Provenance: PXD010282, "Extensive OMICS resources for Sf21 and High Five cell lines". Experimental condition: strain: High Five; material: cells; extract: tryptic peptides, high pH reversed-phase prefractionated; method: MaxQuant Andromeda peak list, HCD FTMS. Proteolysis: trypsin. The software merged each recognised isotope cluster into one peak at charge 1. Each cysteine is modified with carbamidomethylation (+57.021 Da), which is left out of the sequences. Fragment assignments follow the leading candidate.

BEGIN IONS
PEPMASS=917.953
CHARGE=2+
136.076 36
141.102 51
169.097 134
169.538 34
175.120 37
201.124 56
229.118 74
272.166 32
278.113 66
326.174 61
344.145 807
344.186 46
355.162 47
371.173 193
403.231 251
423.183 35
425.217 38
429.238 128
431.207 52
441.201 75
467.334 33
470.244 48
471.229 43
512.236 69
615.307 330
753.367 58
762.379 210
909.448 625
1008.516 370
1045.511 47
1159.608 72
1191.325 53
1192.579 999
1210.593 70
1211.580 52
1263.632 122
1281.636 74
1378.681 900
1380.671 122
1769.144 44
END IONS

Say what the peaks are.
175.120  y1 +R
403.231  y3 +VE
615.307  y5 +PD
762.379  y6 +F
909.448  y7 +F
1008.516  y8 +V
1210.593  y9 +W[Oxidation]
1281.636  y10 +A
1378.681  y11 +P
229.118  b2 +LD
344.145  b3 +D
1192.579  y9-H2O
201.124  a2
141.102  int(PA-CO)
169.097  int(PA)
326.174  int(DLP)
371.173  int(PAW[Oxidation])
441.201  int(DDLP)
470.244  int(PAW[Oxidation]V)

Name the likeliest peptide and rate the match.
- LDDLPAW[Oxidation]VFFPDVER, probability 90%

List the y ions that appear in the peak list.
y1, y3, y5, y6, y7, y8, y9, y10 and y11.